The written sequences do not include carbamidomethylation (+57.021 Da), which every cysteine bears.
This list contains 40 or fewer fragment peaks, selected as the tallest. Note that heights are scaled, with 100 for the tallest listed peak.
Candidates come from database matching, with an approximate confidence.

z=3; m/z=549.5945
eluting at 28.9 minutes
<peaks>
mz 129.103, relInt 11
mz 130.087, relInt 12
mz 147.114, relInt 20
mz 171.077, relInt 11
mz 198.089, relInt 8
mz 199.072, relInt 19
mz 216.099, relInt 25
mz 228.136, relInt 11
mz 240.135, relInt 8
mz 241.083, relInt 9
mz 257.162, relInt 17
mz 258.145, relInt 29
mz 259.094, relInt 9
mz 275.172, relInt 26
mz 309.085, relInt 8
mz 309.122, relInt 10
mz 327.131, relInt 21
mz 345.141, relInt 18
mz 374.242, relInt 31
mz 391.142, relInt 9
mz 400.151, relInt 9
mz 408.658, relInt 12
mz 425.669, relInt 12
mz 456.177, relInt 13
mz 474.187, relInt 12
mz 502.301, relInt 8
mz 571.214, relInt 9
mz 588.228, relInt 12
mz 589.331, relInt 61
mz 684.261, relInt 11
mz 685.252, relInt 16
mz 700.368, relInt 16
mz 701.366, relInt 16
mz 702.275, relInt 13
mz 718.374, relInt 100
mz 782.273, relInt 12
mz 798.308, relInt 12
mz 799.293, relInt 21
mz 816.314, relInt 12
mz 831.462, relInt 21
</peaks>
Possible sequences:
1) QSEENNNLQ(deam)SQVQK (prob. 0.99)
Bond coverage: 12 of 13 | Observed mass: 1645.762 Da | Order not shown by the fragments: Q1-S2
Interpreted peaks:
<peaks>
mz 129.103, relInt 11, annotation y(1)-H2O+
mz 130.087, relInt 12, annotation y(1)-NH3+
mz 147.114, relInt 20, annotation y(1)+
mz 171.077, relInt 11, annotation unknown
mz 198.089, relInt 8, annotation b(2)-H2O+
mz 199.072, relInt 19, annotation b(2)-NH3+
mz 216.099, relInt 25, annotation b(2)+
mz 228.136, relInt 11, annotation int. NL
mz 240.135, relInt 8, annotation unknown
mz 241.083, relInt 9, annotation int. EE-H2O
mz 257.162, relInt 17, annotation y(2)-H2O+
mz 258.145, relInt 29, annotation y(2)-NH3+
mz 259.094, relInt 9, annotation int. EE
mz 275.172, relInt 26, annotation y(2)+
mz 309.085, relInt 8, annotation unknown
mz 309.122, relInt 10, annotation unknown
mz 327.131, relInt 21, annotation b(3)-H2O+
mz 345.141, relInt 18, annotation b(3)+
mz 374.242, relInt 31, annotation y(3)+
mz 391.142, relInt 9, annotation unknown
mz 400.151, relInt 9, annotation unknown
mz 408.658, relInt 12, annotation unknown
mz 425.669, relInt 12, annotation unknown
mz 456.177, relInt 13, annotation b(4)-H2O+
mz 474.187, relInt 12, annotation b(4)+
mz 502.301, relInt 8, annotation y(4)+
mz 571.214, relInt 9, annotation unknown
mz 588.228, relInt 12, annotation b(5)+
mz 589.331, relInt 61, annotation y(5)+
mz 684.261, relInt 11, annotation b(6)-H2O+
mz 685.252, relInt 16, annotation b(6)-NH3+
mz 700.368, relInt 16, annotation y(6)-H2O+
mz 701.366, relInt 16, annotation unknown
mz 702.275, relInt 13, annotation b(6)+
mz 718.374, relInt 100, annotation y(6)+
mz 782.273, relInt 12, annotation unknown
mz 798.308, relInt 12, annotation b(7)-H2O+
mz 799.293, relInt 21, annotation b(7)-NH3+
mz 816.314, relInt 12, annotation b(7)+
mz 831.462, relInt 21, annotation y(7)+
</peaks>

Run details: Organism of origin: Homo sapiens. Proteolytic enzyme: trypsin. The spectra were recorded with HCD fragmentation.